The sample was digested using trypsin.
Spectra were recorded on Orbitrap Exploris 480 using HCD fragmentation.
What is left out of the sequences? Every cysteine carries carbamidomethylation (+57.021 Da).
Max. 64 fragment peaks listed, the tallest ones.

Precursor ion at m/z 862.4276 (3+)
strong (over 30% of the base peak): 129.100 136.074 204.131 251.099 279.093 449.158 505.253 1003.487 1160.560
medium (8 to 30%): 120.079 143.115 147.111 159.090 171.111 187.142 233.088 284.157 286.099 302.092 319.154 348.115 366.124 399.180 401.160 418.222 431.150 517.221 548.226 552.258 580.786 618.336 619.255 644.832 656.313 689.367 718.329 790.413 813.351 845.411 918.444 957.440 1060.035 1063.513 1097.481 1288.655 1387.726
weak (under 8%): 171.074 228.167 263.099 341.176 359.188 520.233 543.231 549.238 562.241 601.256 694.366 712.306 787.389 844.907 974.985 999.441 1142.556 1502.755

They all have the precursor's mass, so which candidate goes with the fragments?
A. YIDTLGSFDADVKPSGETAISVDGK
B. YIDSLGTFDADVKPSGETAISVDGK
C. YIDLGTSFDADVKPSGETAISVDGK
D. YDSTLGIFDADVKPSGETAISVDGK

D; YDSTLGIFDADVKPSGETAISVDGK.

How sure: high, 99%
Peak annotations:
ion	m/z
immonium Y	136.07
y12	1160.56
b2	279.09
y1-H2O	129.10
b4-H2O	449.16
y5	505.25
a2	251.10
y2	204.13
y20²⁺	1003.49
y3	319.15
y13	1288.66
y18²⁺	918.44
y13²⁺	644.83
b6-H2O	619.26
b3-H2O	348.12
immonium F	120.08
internal-DAD	302.09
internal-LG-CO	143.12
b3	366.12
y17²⁺ isotope	845.41
y6	618.34
y4	418.22
y8	790.41
y7	689.37
y14	1387.73
internal-DADV	401.16
y12²⁺	580.79
y1	147.11
y11	1063.51
internal-LG	171.11
y21²⁺	1060.04
internal-FD	263.10
y12-H2O	1142.56
b5-H2O	562.24
y15	1502.76
y19²⁺	974.99
y16²⁺	787.39
internal-VK	228.17
internal-PSGETA	543.23
internal-STLG	359.19
y14²⁺	694.37
y17²⁺	844.91